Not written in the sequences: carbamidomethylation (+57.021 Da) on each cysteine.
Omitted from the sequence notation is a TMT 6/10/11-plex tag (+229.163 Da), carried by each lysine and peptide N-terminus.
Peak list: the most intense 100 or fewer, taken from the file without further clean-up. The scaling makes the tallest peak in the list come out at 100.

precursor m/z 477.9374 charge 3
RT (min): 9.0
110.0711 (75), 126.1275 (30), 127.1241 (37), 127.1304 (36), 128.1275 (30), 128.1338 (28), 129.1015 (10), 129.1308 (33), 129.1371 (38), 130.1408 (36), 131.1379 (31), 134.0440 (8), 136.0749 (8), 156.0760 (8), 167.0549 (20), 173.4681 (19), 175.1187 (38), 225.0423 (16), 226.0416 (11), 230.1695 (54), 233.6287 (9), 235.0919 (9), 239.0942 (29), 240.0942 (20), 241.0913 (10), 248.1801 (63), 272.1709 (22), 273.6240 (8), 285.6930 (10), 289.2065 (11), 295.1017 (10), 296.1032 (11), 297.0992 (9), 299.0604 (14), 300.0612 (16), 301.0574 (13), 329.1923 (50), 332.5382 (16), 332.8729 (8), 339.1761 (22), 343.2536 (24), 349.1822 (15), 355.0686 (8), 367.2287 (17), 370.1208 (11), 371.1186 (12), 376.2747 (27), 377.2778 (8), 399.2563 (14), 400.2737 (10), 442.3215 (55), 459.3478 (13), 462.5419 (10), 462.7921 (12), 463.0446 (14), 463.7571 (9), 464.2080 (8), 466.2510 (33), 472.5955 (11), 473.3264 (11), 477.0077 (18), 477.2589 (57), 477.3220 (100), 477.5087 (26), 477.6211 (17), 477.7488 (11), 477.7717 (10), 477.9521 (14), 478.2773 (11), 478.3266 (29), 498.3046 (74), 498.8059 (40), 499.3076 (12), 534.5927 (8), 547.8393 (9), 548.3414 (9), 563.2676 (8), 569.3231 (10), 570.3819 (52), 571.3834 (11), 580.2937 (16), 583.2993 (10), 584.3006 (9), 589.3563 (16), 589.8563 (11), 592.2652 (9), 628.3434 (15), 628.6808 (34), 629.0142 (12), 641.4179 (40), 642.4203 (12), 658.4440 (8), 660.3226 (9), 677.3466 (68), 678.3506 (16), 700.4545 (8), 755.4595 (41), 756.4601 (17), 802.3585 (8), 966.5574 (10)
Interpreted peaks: y1 (175.1187) | y3 (329.1923) | y4 (466.2510) | y4(2+) (233.6287) | y5 (580.2937) | y6 (677.3466) | y6(2+) (339.1761) | b1 (343.2536) | b2 (442.3215) | b3 (570.3819) | b4 (641.4179) | b5 (755.4595) | b7 (966.5574) | y5-17 (563.2676) | y6-17 (660.3226) | immonium H (110.0711) | intact tag (230.1695) | tag reporter (126.1275) | tag reporter (127.1241) | tag reporter (127.1304) | tag reporter (128.1275) | tag reporter (128.1338) | tag reporter (129.1308) | tag reporter (129.1371) | tag reporter (130.1408) | tag reporter (131.1379) | b3 13C (571.3834) | b4 13C (642.4203) | y6 13C (678.3506) | b5 13C (756.4601)
Top candidate: IVQANPNHPGR
Certainty: very strong
Molecular formula: C59[13C]4H103N20[15N]O17 | Share of listed intensity explained: 45% | Cleavages seen: 9 of 10 | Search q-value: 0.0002 | Source protein: non-specific serine/threonine protein kinase (CTHT_0004130, G0RZT6)

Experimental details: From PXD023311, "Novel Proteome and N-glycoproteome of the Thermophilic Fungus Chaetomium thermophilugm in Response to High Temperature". Sample from Thermochaetoides thermophila. Recorded for this sample: strain: CGMCC 3.17990; material: mycelium; medium: CCM medium; time: 3 days growth; temperature: 30, 50 and 55 °C mixed in one TMT set; fraction: 3. The proteins had been digested by trypsin. Instrument: Q Exactive Plus; fragmentation: HCD.